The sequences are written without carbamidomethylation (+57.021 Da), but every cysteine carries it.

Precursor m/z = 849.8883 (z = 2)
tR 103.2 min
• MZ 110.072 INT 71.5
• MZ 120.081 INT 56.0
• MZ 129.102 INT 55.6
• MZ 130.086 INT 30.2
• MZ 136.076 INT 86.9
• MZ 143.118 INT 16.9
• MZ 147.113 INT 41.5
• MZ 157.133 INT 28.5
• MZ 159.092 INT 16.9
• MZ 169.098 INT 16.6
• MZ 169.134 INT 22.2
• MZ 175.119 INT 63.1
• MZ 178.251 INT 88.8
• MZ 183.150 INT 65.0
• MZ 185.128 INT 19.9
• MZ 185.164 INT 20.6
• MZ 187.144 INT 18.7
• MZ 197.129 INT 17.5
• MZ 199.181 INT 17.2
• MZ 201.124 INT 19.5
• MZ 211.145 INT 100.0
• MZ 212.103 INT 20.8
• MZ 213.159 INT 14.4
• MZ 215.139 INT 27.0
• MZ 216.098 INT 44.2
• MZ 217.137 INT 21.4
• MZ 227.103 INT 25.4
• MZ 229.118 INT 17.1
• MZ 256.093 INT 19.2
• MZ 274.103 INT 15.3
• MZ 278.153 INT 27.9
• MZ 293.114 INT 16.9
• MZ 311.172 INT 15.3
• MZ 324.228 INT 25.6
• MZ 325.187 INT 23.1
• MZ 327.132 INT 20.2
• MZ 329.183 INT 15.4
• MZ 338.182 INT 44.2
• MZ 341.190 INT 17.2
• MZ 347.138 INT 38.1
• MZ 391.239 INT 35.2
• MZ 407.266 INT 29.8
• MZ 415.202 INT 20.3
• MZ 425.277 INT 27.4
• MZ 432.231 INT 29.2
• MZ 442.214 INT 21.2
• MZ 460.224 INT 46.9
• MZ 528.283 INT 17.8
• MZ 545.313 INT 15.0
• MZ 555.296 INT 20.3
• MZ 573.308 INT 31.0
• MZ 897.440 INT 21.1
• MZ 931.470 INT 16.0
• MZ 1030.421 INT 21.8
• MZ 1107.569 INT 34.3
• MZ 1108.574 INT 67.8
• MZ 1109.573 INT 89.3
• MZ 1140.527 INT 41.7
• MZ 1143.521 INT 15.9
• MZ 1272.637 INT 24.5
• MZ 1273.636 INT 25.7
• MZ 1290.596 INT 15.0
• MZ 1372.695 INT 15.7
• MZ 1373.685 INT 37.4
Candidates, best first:
1) DGTADVGWYELDVMK (fairly high)
Calculated monoisotopic mass: 1697.7607 Da; Precursor mass error: +0.8 ppm; Intensity explained: 16%; Backbone bonds with an ion: 4 of 14; Neutral mass: 1697.762 Da; Residues the ladder does not order: D1-T3, A4-W8, Y9-V13
Identified fragments:
| m/z | ion |
|---|---|
| 136.076 | imm. Y |
| 129.102 | y1-H2O |
| 147.113 | y1 |
| 130.086 | y1-NH3 |
| 278.153 | y2 |
| 897.440 | y7 |
| 327.132 | b4-H2O |
| 256.093 | b3-H2O |
| 159.092 | imm. W |
| 274.103 | b3 |

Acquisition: Species of origin: Moorella thermoacetica ATCC 39073. The protease here was trypsin. Instrument and fragmentation method: Orbitrap Fusion Lumos, HCD.